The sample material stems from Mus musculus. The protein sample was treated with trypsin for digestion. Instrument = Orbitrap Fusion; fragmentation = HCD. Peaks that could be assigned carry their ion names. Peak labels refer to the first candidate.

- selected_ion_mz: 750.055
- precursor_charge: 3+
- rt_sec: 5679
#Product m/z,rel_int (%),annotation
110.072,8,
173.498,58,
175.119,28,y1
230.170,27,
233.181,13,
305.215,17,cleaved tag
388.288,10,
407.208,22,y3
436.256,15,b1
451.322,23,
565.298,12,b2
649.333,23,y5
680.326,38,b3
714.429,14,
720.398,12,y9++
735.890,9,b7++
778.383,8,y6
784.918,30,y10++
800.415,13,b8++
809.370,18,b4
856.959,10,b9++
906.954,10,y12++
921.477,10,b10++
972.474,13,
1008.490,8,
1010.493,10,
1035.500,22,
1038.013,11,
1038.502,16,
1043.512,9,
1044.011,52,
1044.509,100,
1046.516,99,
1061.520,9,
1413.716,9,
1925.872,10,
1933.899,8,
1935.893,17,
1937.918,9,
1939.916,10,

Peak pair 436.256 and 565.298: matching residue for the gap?
The step is 129.042; glutamate (E) has residue mass 129.043 and matches it.

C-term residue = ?
Arginine (R).

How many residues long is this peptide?
Its length is 13 residues.

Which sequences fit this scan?
[+304.2071]-MEDETQK[+304.2071]ELETMR
Confidence: near certain

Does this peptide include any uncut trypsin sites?
1 altogether: after K7.